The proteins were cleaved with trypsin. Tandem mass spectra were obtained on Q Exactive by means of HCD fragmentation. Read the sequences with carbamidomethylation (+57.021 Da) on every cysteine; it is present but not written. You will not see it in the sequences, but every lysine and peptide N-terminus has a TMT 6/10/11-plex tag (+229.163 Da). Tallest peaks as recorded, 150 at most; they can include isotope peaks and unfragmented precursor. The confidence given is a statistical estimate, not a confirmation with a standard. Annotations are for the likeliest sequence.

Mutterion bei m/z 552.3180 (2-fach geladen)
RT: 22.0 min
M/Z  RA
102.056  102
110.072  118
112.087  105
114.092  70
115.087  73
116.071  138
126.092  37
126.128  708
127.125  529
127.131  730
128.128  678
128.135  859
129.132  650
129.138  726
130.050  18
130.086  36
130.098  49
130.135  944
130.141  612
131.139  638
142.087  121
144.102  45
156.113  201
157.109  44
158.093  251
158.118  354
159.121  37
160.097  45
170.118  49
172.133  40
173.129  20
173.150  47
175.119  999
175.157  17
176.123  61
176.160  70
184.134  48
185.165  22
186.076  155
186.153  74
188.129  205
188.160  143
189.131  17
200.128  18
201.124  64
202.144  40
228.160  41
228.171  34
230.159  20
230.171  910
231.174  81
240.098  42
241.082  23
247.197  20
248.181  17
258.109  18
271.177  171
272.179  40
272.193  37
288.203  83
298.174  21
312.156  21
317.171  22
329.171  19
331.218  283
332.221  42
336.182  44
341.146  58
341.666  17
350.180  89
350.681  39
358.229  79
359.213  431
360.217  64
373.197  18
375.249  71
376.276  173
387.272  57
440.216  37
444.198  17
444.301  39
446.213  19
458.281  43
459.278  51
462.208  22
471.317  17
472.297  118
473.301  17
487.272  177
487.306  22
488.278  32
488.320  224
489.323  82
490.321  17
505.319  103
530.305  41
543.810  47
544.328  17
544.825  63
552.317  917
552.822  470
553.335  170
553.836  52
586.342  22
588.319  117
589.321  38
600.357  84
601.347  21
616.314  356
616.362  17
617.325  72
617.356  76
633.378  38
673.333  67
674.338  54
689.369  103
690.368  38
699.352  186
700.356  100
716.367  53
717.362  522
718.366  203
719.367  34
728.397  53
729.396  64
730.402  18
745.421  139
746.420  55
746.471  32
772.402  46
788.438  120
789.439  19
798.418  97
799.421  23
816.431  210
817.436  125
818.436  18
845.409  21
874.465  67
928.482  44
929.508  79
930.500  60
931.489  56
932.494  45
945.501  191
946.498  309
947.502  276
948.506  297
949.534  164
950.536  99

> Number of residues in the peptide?
Residue count: 7.

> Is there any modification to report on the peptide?
No, none to report.

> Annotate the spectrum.
175.119,y1
288.203,y2
387.272,y3
488.320,y4
617.356,y5
745.421,y6
359.213,b1
487.272,b2
616.314,b3
717.362,b4
816.431,b5
929.508,b6
157.109,y1-H2O
158.093,y1-NH3
271.177,y2-NH3
728.397,y6-NH3
699.352,b4-H2O
798.418,b5-H2O
331.218,a1
459.278,a2
588.319,a3
689.369,a4
788.438,a5
552.317,precursor++
173.129,TV-CO internal
201.124,TV internal
240.098,QE-H2O internal
258.109,QE internal
102.056,imm E
112.087,imm R-NH3
230.171,cleaved tag
126.128,reporter
127.125,reporter
127.131,reporter
128.128,reporter
128.135,reporter
129.132,reporter
129.138,reporter
130.135,reporter
130.141,reporter
131.139,reporter
176.123,y1 13C
231.174,cleaved tag 13C
272.179,y2-NH3 13C
332.221,a1 13C
360.217,b1 13C
488.278,b2 13C
489.323,y4 13C
552.822,precursor++ 13C
589.321,a3 13C
690.368,a4 13C
700.356,b4-H2O 13C
718.366,b4 13C
719.367,b4 13C2
746.420,y6 13C
789.439,a5 13C
799.421,b5-H2O 13C
817.436,b5 13C
818.436,b5 13C2

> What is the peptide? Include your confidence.
EQETVLR - 98%

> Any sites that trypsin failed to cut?
None were missed.